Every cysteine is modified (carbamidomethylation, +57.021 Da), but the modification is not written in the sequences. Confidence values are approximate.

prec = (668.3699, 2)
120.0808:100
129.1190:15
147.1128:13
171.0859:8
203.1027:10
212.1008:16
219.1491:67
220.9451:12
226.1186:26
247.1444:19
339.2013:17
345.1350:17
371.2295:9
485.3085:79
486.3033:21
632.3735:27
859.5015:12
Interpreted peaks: 147.1128 y1, 485.3085 y4, 632.3735 y5, 859.5015 y7, 247.1444 b2, 371.2295 y3-NH3, 219.1491 a2, 226.1186 int. PQ, 339.2013 int. PQI, 120.0808 F immonium
Top hit: FVTENIFPQIK
Match confidence: confident, 99%
Next best: none close
Calculated mass: 1334.7234 Da
Error: +1.4 ppm
Intensity explained: 79%
Bond coverage: 5 of 10
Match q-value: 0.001
Source protein: Glutamate--tRNA ligase (gltX, Q04IA3)
Position in protein: 421-431
Taxon: Streptococcus pneumoniae
Observed mass: 1334.725 Da
Residues the ladder does not order: F1-V2, T3-E4, N5-I6, P8-I10

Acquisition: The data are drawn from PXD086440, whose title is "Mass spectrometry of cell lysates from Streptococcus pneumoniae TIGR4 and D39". Species in the dataset: Streptococcus pneumoniae TIGR4 and Streptococcus pneumoniae D39. Conditions of this sample: strain: D39; genotype: wild type; material: cell lysate; extract: size-exclusion fractions 4-5, >10 kDa, SDS-PAGE band. The digest was prepared with trypsin. Spectra were acquired on Q Exactive HF.